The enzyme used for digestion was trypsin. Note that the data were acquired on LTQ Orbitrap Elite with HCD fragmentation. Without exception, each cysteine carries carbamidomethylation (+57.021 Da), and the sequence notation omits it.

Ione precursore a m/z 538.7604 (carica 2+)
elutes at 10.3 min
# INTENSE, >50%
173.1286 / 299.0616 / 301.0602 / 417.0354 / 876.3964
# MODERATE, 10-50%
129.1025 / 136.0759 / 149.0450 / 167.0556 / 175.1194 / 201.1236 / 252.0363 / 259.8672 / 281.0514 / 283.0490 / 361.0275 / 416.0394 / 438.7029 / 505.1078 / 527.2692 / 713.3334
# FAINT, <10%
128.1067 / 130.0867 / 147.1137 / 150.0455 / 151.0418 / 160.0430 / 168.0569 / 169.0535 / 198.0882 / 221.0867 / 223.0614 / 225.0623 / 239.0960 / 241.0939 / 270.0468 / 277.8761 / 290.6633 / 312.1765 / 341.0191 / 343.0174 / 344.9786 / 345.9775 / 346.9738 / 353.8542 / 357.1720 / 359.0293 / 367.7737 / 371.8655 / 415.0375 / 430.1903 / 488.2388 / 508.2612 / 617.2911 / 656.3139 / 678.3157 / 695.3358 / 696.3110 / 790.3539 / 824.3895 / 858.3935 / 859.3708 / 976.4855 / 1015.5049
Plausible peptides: {"TVYGENTHR": "99%"}
Modified residues: none
Calculated mass: 1075.5047 Da
Precursor error: +1.5 ppm
Intensity explained: 42%
Bond coverage: 7 of 8
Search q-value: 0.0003
Annotated peaks:
136.0759 immonium Y
173.1286 a2
175.1194 y1
201.1236 b2
312.1765 y2
357.1720 y6(2+)
430.1903 y7-17(2+)
438.7029 y7(2+)
488.2388 y8(2+)
527.2692 y4
656.3139 y5
696.3110 y6-17
713.3334 y6
858.3935 y7-18
859.3708 y7-17
876.3964 y7